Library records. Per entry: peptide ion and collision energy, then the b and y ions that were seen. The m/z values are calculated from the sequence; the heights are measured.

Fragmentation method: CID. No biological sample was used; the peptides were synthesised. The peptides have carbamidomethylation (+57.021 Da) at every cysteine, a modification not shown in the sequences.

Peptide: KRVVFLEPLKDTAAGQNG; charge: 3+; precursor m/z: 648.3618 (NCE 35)
190.082 2 y2
242.174 1 b4^2+
285.203 1 b2
318.141 2 y3
372.250 3 b6^2+
375.162 5 y4
384.272 1 b3
431.207 1 y9^2+
436.771 17 b7^2+
446.199 6 y5
483.340 3 b4
485.298 4 b8^2+
517.237 3 y6
536.275 14 y11^2+
541.840 9 b9^2+
600.796 3 y12^2+
605.887 8 b10^2+
618.284 50 y7
630.409 17 b5
657.338 1 y13^2+
663.401 4 b11^2+
713.924 7 b12^2+
733.311 2 y8
743.493 4 b6
749.443 38 b13^2+
780.407 1 y15^2+
784.962 63 b14^2+
813.472 23 b15^2+
829.941 2 y16^2+
861.406 3 y9
872.535 23 b7
877.502 100 b16^2+
907.992 3 y17^2+
934.523 1 b17^2+
969.588 1 b8
974.490 1 y10
1071.543 6 y11
1082.672 1 b9
1200.585 1 y12
1210.767 1 b10
1313.670 1 y13
1325.794 1 b11
1625.937 1 b15

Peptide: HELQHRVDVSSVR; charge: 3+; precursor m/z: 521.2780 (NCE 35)
175.119 4 y1
181.113 1 y3^2+
254.629 1 b4^2+
267.109 14 b2
274.164 1 y5^2+
274.187 1 y2
323.159 1 b5^2+
361.219 1 y3
380.193 3 b3
381.211 1 y7^2+
401.209 5 b6^2+
448.251 4 y4
450.744 3 b7^2+
459.262 5 y8^2+
508.251 25 b4
508.257 25 b8^2+
527.791 4 y9^2+
547.320 19 y5
557.791 2 b9^2+
591.821 16 y10^2+
601.307 2 b10^2+
644.823 3 b11^2+
645.310 3 b5
648.363 100 y11^2+
662.347 4 y6
694.357 4 b12^2+
712.884 76 y12^2+
761.415 5 y7
801.411 1 b6
900.480 1 b7
917.516 1 y8
1015.507 1 b8
1114.575 1 b9

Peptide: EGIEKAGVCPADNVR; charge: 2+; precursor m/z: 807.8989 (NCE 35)
274.187 1 y2
300.155 2 b3
343.179 1 b7^2+
388.230 31 y3
416.193 1 y7^2+
429.198 7 b4
494.237 1 y9^2+
503.257 5 y4
521.255 2 b10^2+
529.756 1 y10^2+
557.293 9 b5
574.294 2 y5
593.803 37 y11^2+
614.287 1 b12^2+
628.330 26 b6
658.325 18 y12^2+
671.309 52 b13^2+
671.347 52 y6
685.352 8 b7
714.867 6 y13^2+
743.378 33 y14^2+
784.420 27 b8
831.378 73 y7
930.446 14 y8
944.451 15 b9
987.468 100 y9
1041.503 2 b10
1058.505 84 y10
1112.541 3 b11
1186.600 12 y11
1227.567 21 b12
1315.642 3 y12
1341.610 1 b13
1428.726 1 y13
1440.679 4 b14

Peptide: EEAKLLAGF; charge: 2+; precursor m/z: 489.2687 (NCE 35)
166.086 56 y1
223.108 81 y2
259.092 3 b2
286.158 1 b5^2+
294.145 100 y3
324.708 1 y6^2+
330.130 1 b3
360.226 4 y7^2+
378.219 1 b7^2+
406.729 12 b8^2+
407.229 22 y4
424.747 1 y8^2+
458.225 5 b4
520.313 59 y5
571.309 1 b5
648.408 17 y6
684.393 7 b6
719.445 18 y7
755.430 4 b7
812.451 13 b8
848.488 1 y8

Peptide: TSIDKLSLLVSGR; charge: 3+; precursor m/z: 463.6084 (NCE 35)
175.119 2 y1
189.087 11 b2
209.624 8 y4^2+
232.140 13 y2
266.166 12 y5^2+
273.150 1 b5^2+
302.171 1 b3
319.172 61 y3
322.708 4 y6^2+
329.692 1 b6^2+
366.224 1 y7^2+
373.208 2 b7^2+
417.198 4 b4
418.241 100 y4
422.766 1 y8^2+
429.750 13 b8^2+
486.292 30 b9^2+
486.814 24 y9^2+
531.325 26 y5
535.826 27 b10^2+
544.327 23 y10^2+
545.293 7 b5
579.342 9 b11^2+
600.869 67 y11^2+
644.385 13 y12^2+
644.409 13 y6
658.377 3 b6
731.441 2 y7
745.409 6 b7
844.525 1 y8
858.493 24 b8
971.577 10 b9
972.620 5 y9
1070.646 1 b10

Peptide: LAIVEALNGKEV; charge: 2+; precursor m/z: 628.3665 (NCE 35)
185.128 3 b2
247.129 6 y2
298.213 10 b3
330.190 1 y6^2+
375.224 4 y3
397.281 10 b4
430.230 1 y8^2+
432.245 14 y4
479.764 1 y9^2+
505.306 6 b10^2+
526.324 10 b5
536.306 7 y10^2+
546.288 23 y5
569.827 100 b11^2+
597.361 19 b6
659.372 13 y6
710.445 21 b7
730.409 14 y7
824.488 11 b8
859.452 20 y8
881.509 6 b9
958.520 16 y9
1009.604 39 b10
1071.604 7 y10
1138.647 29 b11
1142.642 1 y11

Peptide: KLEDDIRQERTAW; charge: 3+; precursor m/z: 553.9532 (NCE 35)
186.118 1 b3^2+
205.097 2 y1
242.186 2 b2
243.632 1 b4^2+
276.134 1 y2
301.145 1 b5^2+
331.666 1 y5^2+
357.687 1 b6^2+
371.229 3 b3
395.696 1 y6^2+
473.746 5 y7^2+
486.256 9 b4
499.767 1 b8^2+
530.288 89 y8^2+
533.283 5 y4
564.288 1 b9^2+
601.283 100 b5
642.339 1 b10^2+
645.315 10 y10^2+
662.326 1 y5
692.863 1 b11^2+
709.837 48 y11^2+
714.367 1 b6
728.381 17 b12^2+
790.384 3 y6
870.468 1 b7
946.485 1 y7
998.527 1 b8
1059.569 1 y8
1127.569 1 b9
1174.596 1 y9
1289.623 1 y10

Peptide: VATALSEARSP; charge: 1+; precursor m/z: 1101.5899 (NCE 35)
343.198 1 b4
359.204 1 y3
430.241 28 y4
456.282 3 b5
543.314 1 b6
559.283 3 y5
646.315 5 y6
672.356 3 b7
743.393 6 b8
759.400 4 y7
830.437 6 y8
899.495 100 b9
931.484 4 y9
986.527 64 b10
1002.521 1 y10

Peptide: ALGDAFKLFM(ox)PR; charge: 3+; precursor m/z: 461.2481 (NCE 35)
175.119 1 y1
185.128 7 b2
242.150 1 b3
272.172 1 y2
283.641 1 y4^2+
340.183 1 y5^2+
352.192 1 b7^2+
357.177 1 b4
404.231 1 y6^2+
408.734 1 b8^2+
419.207 1 y3
428.214 1 b5
477.765 2 y7^2+
482.269 1 b9^2+
513.284 3 y8^2+
566.276 1 y4
570.797 3 y9^2+
575.282 1 b6
599.308 100 y10^2+
655.850 3 y11^2+
679.360 1 y5
703.377 1 b7
807.455 1 y6
816.461 1 b8
954.523 1 y7

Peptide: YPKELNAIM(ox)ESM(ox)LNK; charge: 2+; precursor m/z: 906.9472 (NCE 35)
261.123 2 b2
261.156 2 y2
374.240 3 y3
389.218 8 b3
442.696 1 y7^2+
465.258 1 b8^2+
499.238 2 y8^2+
518.261 9 b4
521.275 4 y4
603.297 3 b10^2+
608.307 13 y5
631.345 13 b5
648.320 4 y11^2+
712.842 9 y12^2+
720.331 7 b12^2+
737.350 12 y6
745.388 72 b6
776.873 100 b13^2+
776.889 100 y13^2+
816.425 23 b7
825.415 32 y14^2+
833.894 18 b14^2+
884.385 58 y7
929.509 22 b8
997.469 18 y8
1068.506 19 y9
1076.544 7 b9
1182.549 24 y10
1205.587 14 b10
1292.619 4 b11
1295.633 19 y11
1424.676 20 y12
1439.655 5 b12
1552.739 14 b13
1552.771 14 y13
1649.824 1 y14
1666.781 2 b14